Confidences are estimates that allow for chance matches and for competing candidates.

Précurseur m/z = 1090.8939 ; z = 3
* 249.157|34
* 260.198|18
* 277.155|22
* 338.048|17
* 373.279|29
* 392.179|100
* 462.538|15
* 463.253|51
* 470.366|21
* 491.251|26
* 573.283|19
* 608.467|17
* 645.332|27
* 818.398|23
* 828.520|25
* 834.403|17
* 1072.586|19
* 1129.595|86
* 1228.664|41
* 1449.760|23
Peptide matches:
- YLDVPFTLADATTLTEAGYVGEDVENIILK [90%]
PTMs: none
Elemental formula: C149H232N32O50
Monoisotopic mass: 3269.6595 Da
Precursor error: +0.1 ppm
Intensity explained: 75%
Cleavages seen: 9 of 29
From protein: ATP-dependent Clp protease ATP-binding subunit ClpX (clpX, A0A0K2G6R0)
Ion assignments:
- y2, 260.20
- y3, 373.28
- y7, 828.52
- y9, 1072.59
- y10, 1129.60
- y11, 1228.66
- b2, 277.16
- b3, 392.18
- b4, 491.25
- b7-H2O, 818.40
- a2, 249.16
- a4, 463.25

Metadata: Sample origin: Nitrospira moscoviensis. Recorded for this sample: run type: fraction series; strain: M-1; genome: NZ_CP011801.1; material: cells; medium: NOB mineral salts medium with nitrite; setting: membrane bioreactor, steady state; extract: soluble protein fraction, high pH reversed-phase fractionated; fraction: high pH fraction 7. Protease used: trypsin. Source instrument: Q Exactive.